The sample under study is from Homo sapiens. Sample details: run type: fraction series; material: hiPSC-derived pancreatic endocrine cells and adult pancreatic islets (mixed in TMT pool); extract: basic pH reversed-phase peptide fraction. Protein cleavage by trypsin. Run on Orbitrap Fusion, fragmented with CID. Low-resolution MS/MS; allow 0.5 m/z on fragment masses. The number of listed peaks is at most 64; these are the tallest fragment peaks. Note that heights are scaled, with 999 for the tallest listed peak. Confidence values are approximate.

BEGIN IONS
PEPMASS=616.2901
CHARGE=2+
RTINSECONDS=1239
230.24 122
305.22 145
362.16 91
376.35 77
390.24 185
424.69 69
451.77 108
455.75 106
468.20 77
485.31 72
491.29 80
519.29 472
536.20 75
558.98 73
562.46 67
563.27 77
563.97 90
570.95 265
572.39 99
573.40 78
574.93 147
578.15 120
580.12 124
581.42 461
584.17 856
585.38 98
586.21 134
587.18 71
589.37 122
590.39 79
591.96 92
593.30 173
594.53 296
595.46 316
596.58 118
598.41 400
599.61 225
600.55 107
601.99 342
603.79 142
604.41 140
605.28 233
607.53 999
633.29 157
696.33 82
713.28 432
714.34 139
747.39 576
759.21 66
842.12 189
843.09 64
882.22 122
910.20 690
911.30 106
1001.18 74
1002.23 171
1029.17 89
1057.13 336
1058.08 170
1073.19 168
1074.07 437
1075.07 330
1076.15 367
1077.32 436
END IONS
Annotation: 485.31 (y3 +YFR) | 713.28 (y5 +NN) | 390.24 (b1 +[TMT6plex]-C[Carbamidomethyl]) | 519.29 (b2 +E) | 633.29 (b3 +N) | 747.39 (b4 +N) | 910.20 (b5 +Y) | 305.22 (y2-17) | 468.20 (y3-17) | 696.33 (y5-17) | 362.16 (a1) | 491.29 (a2) | 605.28 (a3) | 607.53 (parent-18(2+)) | 714.34 (y5 13C) | 911.30 (b5 13C)
What it could be: {"[TMT6plex]-C[Carbamidomethyl]ENNYFR": 0.99}
Modifications: a TMT 6/10/11-plex tag on the N-terminus and carbamidomethylation on C1 | Elemental formula: C50[13C]4H79N14[15N]O16S | Calculated monoisotopic mass: 1230.5654 Da | Precursor error: +0.2 ppm | Matched intensity: 34% | Bonds covered: 5 of 6 | Taxon: Homo sapiens